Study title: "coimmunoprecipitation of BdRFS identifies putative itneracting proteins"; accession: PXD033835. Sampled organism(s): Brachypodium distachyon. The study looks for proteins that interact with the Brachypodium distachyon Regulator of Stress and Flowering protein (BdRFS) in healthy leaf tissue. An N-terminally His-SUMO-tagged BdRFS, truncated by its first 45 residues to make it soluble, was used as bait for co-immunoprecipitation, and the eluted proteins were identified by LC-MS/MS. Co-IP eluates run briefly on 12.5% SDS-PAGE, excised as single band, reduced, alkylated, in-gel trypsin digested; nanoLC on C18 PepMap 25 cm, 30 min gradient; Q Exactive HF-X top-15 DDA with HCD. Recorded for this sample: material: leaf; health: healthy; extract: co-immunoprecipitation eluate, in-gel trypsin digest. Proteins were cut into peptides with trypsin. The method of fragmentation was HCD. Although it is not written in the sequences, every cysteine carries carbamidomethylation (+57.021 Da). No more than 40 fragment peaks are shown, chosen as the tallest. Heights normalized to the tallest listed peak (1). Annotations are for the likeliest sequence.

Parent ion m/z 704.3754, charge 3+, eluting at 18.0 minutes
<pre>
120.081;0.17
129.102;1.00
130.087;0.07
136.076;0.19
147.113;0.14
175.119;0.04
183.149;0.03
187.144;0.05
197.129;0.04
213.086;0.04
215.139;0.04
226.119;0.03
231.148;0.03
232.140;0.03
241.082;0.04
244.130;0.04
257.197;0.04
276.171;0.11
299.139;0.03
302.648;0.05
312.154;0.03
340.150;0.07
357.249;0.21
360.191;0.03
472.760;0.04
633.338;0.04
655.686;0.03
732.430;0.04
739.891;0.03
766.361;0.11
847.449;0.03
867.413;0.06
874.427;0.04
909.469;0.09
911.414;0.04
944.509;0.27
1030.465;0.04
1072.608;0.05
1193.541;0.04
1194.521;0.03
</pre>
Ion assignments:
* 129.10 = y1-H2O+
* 944.51 = y8+
* 357.25 = y3+
* 136.08 = immonium Y
* 120.08 = immonium F
* 147.11 = y1+
* 276.17 = b2+
* 909.47 = y15-H2O++
* 130.09 = y1-NH3+
* 1072.61 = y9+
* 911.41 = b7+
* 732.43 = y6+
* 257.20 = internal KK
* 244.13 = internal DK
* 472.76 = y8++
* 213.09 = internal PD
* 312.15 = internal PDV
* 847.45 = y7+
Candidates: {"FKT[Formyl]EVYDKKPDVFEPLK": "medium"}
Neutral mass: 2110.104 Da